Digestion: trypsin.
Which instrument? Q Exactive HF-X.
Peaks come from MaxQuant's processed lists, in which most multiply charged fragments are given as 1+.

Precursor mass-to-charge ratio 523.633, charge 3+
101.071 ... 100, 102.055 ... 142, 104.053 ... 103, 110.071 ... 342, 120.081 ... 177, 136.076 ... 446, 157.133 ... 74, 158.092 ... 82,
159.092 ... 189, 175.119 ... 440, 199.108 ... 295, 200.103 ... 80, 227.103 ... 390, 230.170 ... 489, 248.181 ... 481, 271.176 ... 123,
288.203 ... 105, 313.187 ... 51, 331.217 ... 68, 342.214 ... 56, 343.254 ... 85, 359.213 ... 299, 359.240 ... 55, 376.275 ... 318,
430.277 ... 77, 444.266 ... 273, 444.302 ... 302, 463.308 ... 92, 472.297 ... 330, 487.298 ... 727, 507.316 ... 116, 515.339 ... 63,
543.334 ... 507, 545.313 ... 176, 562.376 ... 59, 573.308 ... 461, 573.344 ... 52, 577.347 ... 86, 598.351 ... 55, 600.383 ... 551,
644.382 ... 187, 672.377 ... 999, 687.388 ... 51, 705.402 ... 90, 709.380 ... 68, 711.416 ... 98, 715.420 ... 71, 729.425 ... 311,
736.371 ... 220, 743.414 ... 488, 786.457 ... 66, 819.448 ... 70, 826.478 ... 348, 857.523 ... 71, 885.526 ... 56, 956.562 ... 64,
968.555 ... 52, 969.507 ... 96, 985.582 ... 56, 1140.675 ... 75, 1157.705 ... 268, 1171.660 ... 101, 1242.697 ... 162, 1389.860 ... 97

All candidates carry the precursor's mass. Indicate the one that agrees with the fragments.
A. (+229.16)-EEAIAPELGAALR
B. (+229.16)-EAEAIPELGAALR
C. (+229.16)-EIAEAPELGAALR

Chosen: C ((+229.16)-EIAEAPELGAALR). Count the b and y ions that match: 12 for A, 11 for B and 14 for C.

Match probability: 0.99
Assignments:
102.055: imm(E)
158.092: y1-NH3+
175.119: y1+
199.108: int PE-CO
200.103: int GAA
227.103: int PE
230.170: tag ion
271.176: y2-NH3+
288.203: y2+
313.187: int LGAA
331.217: a1+
342.214: y3-NH3+
359.213: b1+
359.240: y3+
430.277: y4+
444.302: a2+
472.297: b2+
487.298: y5+
515.339: a3+
543.334: b3+
600.383: y6+
644.382: a4+
672.377: b4+
711.416: y7-H2O+
715.420: a5+
729.425: y7+
743.414: b5+
826.478: y8+
969.507: b7+